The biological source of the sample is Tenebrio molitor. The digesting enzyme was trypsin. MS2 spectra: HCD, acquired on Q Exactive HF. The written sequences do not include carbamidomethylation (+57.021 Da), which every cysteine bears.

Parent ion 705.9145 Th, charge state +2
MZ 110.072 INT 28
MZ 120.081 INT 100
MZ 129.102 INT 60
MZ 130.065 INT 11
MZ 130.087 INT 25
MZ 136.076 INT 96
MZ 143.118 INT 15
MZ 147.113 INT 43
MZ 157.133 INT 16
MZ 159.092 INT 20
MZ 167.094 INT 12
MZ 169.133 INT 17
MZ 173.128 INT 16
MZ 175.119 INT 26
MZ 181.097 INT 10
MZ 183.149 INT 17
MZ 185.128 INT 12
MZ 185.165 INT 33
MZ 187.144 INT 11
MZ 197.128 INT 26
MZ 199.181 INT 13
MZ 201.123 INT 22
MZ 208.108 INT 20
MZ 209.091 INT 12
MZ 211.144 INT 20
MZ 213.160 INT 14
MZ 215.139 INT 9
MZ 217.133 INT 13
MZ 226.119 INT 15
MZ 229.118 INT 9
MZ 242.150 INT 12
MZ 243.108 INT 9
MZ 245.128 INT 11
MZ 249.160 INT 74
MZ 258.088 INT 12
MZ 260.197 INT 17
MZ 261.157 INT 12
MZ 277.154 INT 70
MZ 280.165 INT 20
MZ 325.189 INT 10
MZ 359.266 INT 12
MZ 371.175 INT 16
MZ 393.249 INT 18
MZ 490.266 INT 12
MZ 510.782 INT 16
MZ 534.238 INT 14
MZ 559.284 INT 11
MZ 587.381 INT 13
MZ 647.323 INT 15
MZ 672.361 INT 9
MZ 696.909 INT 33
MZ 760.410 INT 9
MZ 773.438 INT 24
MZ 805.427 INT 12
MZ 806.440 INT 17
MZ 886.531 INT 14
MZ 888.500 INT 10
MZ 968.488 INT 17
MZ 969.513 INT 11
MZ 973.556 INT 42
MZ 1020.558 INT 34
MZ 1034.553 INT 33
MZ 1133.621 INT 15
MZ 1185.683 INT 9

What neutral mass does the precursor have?
A neutral mass of 1409.814 Da follows from (m/z − 1.00728) × 2.

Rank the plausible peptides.
QPVISIADLDVLK
Probability correct: 99%

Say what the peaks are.
129.102 -> y1-H2O, 130.087 -> y1-NH3, 147.113 -> y1, 208.108 -> b2-H2O, 209.091 -> b2-NH3, 226.119 -> b2, 260.197 -> y2, 325.189 -> b3, 359.266 -> y3, 587.381 -> y5, 696.909 -> parent-H2O++, 773.438 -> y7, 806.440 -> b8-H2O, 886.531 -> y8, 973.556 -> y9, 1034.553 -> b10-H2O, 1133.621 -> b11-H2O